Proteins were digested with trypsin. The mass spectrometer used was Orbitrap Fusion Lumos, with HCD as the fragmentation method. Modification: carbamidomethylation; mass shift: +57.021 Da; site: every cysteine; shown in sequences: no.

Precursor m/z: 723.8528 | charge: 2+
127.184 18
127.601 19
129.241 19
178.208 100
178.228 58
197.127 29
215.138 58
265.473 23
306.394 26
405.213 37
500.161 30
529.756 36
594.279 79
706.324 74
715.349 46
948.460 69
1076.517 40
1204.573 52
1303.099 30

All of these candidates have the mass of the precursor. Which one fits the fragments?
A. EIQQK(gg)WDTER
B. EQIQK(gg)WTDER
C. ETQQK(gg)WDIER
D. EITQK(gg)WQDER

EIQQK(gg)WDTER, choice A. The b and y ion matches total 5 for A, 3 for B, 0 for C and 1 for D.

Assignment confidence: very high, 99%
Ions assigned: 215.138 a2 | 405.213 y3 | 529.756 y7-H2O^2+ | 594.279 y8-NH3^2+ | 706.324 y5 | 715.349 p-NH3^2+ | 948.460 y6 | 1076.517 y7 | 1204.573 y8